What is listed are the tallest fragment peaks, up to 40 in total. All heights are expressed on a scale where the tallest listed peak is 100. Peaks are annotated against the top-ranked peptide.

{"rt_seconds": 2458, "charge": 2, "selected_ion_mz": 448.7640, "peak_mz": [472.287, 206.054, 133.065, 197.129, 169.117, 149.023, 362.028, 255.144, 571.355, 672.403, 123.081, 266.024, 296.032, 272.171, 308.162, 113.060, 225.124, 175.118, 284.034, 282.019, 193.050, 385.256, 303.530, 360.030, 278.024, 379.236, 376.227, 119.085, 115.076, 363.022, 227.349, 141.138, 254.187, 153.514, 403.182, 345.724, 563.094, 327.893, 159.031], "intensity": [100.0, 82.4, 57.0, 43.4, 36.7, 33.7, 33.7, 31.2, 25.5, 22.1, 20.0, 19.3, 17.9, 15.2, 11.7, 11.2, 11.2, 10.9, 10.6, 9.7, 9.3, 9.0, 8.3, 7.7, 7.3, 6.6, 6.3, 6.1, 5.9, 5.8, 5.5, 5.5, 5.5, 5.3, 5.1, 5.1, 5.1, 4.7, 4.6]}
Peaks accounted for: none
Putative peptide: unidentified
Neutral mass: 895.513 Da

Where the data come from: Sample organism: Pyrococcus furiosus. Conditions of this sample: strain: HisOnly; material: His-tag affinity eluate from cell lysate; genotype: plasmid expressing 6xHis-tag only; treatment: pulldown bait: His-tag only (control); time: 12 hours growth; medium: half-strength SME with yeast extract, peptone, pyruvate; setting: 95 °C, anaerobic. Digestion was done with trypsin. These spectra were measured on Q Exactive HF.